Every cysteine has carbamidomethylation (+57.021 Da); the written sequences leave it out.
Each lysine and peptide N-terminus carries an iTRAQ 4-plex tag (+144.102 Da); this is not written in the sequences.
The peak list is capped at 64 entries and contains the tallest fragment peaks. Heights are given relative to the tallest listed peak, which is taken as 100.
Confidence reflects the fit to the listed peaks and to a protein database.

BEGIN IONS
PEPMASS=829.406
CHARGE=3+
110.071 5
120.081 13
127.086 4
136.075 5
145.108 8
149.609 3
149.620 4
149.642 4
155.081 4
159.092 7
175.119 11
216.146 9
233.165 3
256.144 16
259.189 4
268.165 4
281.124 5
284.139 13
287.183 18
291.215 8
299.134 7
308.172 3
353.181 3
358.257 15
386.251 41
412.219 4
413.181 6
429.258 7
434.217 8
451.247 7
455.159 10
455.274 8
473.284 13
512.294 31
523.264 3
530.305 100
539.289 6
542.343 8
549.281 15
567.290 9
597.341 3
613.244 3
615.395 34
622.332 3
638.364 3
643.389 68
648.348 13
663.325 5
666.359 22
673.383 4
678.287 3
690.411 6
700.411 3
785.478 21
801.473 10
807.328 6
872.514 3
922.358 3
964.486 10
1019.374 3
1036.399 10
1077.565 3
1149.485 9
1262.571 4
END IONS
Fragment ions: 175.119 (y1), 434.217 (y3), 678.287 (y5), 807.328 (y6), 922.358 (y7), 1036.399 (y8), 1149.485 (y9), 1262.571 (y10), 308.172 (b1), 567.290 (b4), 666.359 (b5), 964.486 (b8), 1077.565 (b9), 1019.374 (y8-NH3), 549.281 (b4-H2O), 648.348 (b5-H2O), 638.364 (a5), 281.124 (int. PSN-H2O), 299.134 (int. PSN), 412.219 (int. PSNL), 120.081 (imm F), 136.075 (imm Y), 145.108 (cleaved tag)
Plausible peptides:
1) YTGTVPSNLFILNDEEDCVR (very strong, 99%)
Elemental formula: C105[13C]3H168N27[15N]O37S | Monoisotopic mass: 2485.1917 Da | Matched intensity: 25% | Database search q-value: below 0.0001 | Protein: Cilia- and flagella-associated protein 61 (Cfap61, Q8CEL2) | Residues: 817-836 | Organism: Mus musculus | Precursor neutral mass: 2485.196 Da | Order not shown by the fragments: T2-T4, P6-N8, E16-D17, C18-V19

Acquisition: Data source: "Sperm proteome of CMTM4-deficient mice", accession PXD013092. The biological source of the sample is Mus musculus. Experimental condition: material: sperm; itraq mix: Cmtm4 knockout and wild type. The proteins had been digested by trypsin. Spectra were acquired on Q Exactive.